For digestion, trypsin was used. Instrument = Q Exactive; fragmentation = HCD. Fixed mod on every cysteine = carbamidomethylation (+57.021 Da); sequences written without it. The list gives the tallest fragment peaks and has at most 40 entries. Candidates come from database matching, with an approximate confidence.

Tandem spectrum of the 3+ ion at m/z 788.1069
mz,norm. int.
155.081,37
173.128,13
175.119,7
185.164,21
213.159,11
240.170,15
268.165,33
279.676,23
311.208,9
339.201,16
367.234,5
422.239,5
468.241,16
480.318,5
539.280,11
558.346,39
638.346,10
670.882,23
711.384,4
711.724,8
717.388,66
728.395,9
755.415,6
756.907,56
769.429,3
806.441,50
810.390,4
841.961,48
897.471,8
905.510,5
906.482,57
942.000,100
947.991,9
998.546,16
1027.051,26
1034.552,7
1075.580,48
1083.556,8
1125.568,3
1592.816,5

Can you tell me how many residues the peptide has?
23 residues in total.

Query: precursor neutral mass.
(m/z − 1.00728) × 3 = 2361.299 Da.

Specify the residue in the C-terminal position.
R, arginine.

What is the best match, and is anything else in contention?
VLPGIAEAVGDQVEVVLDGGIRR - very high

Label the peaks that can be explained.
y1 at 175.119, y5 at 558.346, y5++ at 279.676, y12++ at 670.882, y13++ at 728.395, y14++ at 756.907, y15++ at 806.441, y16++ at 841.961, y17++ at 906.482, y18++ at 942.000, y19++ at 998.546, y20++ at 1027.051, y21++ at 1075.580, y21+++ at 717.388, b2 at 213.159, b4 at 367.234, b5 at 480.318, y7-NH3 at 769.429, y17-H2O++ at 897.471, a2 at 185.164, int. PG at 155.081, int. LPG at 268.165, int. PGIA at 339.201, int. PGIAE at 468.241, int. PGIAEA at 539.280